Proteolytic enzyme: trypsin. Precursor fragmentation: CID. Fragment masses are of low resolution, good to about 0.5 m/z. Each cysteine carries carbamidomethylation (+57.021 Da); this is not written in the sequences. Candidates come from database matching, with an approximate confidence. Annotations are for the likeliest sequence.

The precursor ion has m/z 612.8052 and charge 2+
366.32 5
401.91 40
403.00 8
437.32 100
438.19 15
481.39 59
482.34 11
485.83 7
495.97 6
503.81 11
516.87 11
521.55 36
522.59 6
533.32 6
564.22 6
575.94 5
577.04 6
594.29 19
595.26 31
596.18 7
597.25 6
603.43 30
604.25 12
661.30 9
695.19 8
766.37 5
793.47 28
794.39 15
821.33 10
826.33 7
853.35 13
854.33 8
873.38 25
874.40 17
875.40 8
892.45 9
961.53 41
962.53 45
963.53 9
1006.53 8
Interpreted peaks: y5 at 533.32, y7 +GA at 661.30, y8 +C at 821.33, y9 +A at 892.45, y10 +N at 1006.53, y10^2+ at 503.81, b5 at 564.22
Peptide: FANACGAITATK, probability 99%
Elemental formula: C52H85N15O17S; Precursor error: -0.8 ppm; Matched intensity: 8%; Cleavages seen: 5 of 11; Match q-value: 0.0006; Measured neutral mass: 1223.596 Da